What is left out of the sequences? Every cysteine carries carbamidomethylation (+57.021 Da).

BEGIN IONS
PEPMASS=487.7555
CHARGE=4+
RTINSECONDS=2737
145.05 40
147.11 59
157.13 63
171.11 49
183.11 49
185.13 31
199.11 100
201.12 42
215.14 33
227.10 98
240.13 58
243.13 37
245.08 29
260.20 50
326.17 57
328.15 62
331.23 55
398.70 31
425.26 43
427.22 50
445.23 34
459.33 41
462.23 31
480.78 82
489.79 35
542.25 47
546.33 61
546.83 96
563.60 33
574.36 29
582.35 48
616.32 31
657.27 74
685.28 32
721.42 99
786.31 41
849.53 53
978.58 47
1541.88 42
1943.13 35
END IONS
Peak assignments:
m/z 147.11: y1
m/z 157.13: internal AL-CO
m/z 171.11: a2
m/z 185.13: internal AL
m/z 199.11: b2
m/z 215.14: internal LE-CO
m/z 227.10: internal PE
m/z 243.13: internal LE
m/z 245.08: internal DE
m/z 260.20: y2
m/z 326.17: internal PEV
m/z 328.15: b3
m/z 331.23: y3
m/z 425.26: y7++
m/z 427.22: b4
m/z 459.33: y4
m/z 480.78: y8-H2O++
m/z 489.79: y8++
m/z 542.25: b5
m/z 546.33: y9++
m/z 563.60: b15+++
m/z 574.36: y5
m/z 616.32: y16+++
m/z 657.27: b6
m/z 721.42: y6
m/z 786.31: b7
m/z 849.53: y7
m/z 978.58: y8
Sequence: TPEVDDEALEKFDKALK
Confidence: very strong
Modified residues: none; Calculated mass: 1946.9837 Da; Precursor mass error: +4.7 ppm; Explained intensity: 73%; Bonds covered: 16 of 16; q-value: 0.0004; Measured neutral mass: 1946.993 Da

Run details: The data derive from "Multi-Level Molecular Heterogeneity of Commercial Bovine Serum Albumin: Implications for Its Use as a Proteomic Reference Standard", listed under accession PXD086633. Organism(s): Bos taurus. Experimental condition: material: commercial serum albumin preparation; commercial source: Amersham/GE Healthcare; extract: reduced, carbamidomethylated, trypsin digest. Digestion protease: trypsin. The fragmentation method was HCD, and the measurements were made on Q Exactive.